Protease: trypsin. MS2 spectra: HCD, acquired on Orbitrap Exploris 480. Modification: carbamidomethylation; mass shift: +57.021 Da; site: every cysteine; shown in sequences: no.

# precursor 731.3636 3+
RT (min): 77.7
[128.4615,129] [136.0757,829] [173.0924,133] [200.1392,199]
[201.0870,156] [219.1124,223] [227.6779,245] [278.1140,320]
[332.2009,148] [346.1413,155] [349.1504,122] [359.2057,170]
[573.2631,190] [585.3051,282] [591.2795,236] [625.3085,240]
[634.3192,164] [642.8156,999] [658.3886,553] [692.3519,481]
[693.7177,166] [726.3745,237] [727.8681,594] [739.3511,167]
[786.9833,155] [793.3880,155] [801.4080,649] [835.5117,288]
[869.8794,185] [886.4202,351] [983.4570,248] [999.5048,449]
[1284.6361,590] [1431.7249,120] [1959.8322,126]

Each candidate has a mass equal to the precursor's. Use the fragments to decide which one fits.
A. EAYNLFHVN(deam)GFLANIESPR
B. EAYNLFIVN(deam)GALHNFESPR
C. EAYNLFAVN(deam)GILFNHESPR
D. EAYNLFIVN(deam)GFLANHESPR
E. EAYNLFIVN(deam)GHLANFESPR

Select C (EAYNLFAVN(deam)GILFNHESPR). The number of matched b and y ions is 6 for A, 7 for B, 13 for C, 7 for D and 5 for E.

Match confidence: 0.99
Labelled peaks:
mz,ion
136.0757,Y immonium
173.0924,a2
201.0870,b2
219.1124,internal-FA
278.1140,internal-YN
346.1413,b3-18
349.1504,internal-AYN
359.2057,y3
573.2631,b5-18
585.3051,y10^2+
591.2795,b5
625.3085,y5
642.8156,y11^2+
692.3519,y12^2+
727.8681,y13^2+
739.3511,y6
801.4080,y14^2+
886.4202,y7
999.5048,y8
1284.6361,y11